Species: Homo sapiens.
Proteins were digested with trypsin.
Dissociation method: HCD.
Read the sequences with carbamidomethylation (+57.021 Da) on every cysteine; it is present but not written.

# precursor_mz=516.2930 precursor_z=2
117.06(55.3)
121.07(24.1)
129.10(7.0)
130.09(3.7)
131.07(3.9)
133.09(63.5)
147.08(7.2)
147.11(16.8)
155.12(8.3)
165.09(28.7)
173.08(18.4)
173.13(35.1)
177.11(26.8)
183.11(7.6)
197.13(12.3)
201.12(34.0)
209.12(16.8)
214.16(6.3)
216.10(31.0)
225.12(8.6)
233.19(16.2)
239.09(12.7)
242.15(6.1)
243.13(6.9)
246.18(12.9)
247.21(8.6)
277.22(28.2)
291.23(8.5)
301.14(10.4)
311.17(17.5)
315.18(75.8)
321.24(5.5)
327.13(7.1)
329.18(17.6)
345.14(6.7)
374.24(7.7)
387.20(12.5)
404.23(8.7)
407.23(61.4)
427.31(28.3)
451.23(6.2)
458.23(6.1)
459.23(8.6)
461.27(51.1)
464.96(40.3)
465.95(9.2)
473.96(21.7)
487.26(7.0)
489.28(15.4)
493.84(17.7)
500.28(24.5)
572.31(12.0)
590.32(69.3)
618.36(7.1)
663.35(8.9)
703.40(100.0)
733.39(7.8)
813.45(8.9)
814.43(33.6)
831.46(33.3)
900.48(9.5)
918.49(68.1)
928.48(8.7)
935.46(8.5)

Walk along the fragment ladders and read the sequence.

With a charge of 2+, the precursor at m/z 516.2930 amounts to 1030.571 Da as a neutral molecule.

Reading from the C-terminal end, the y series starts at water plus a proton (19.018):
y1 147.11: +128.09 = K
y2 246.18: +99.07 = V
y3 374.24: +128.06 = Q
y4 461.27: +87.03 = S
y5 590.32: +129.05 = E
y6 703.40: +113.08 = L/I
y7 831.46: +128.06 = Q
y8 918.49: +87.03 = S
From the end of the y ladder to the whole peptide (MH+): 113.09 = L/I

b series from the N-terminal end, starting value H+ (1.007):
b2 201.12: +200.11 = possibly L/I + S, or T + V (order not shown)
b3 329.18: +128.06 = Q

Match: LSQLESQVK, calculated mass 1030.566 Da. Telling L from I takes more than these masses.

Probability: 99%
Fragment assignments:
mz,ion
703.40,y6+
590.32,y5+
918.49,y8+
407.23,y7-H2O++
461.27,y4+
173.13,a2+
201.12,b2+
814.43,y7-NH3+
831.46,y7+
216.10,internal SQ
329.18,b3+
311.17,b3-H2O+
147.11,y1+
246.18,y2+
572.31,y5-H2O+
900.48,y8-H2O+
813.45,y7-H2O+
225.12,internal LE-H2O
374.24,y3+
183.11,b2-H2O+
327.13,internal ESQ-H2O
129.10,y1-H2O+
243.13,internal LE
345.14,internal ESQ
214.16,internal QL-CO
451.23,y8-NH3++
242.15,internal QL
458.23,internal SQLE
130.09,y1-NH3+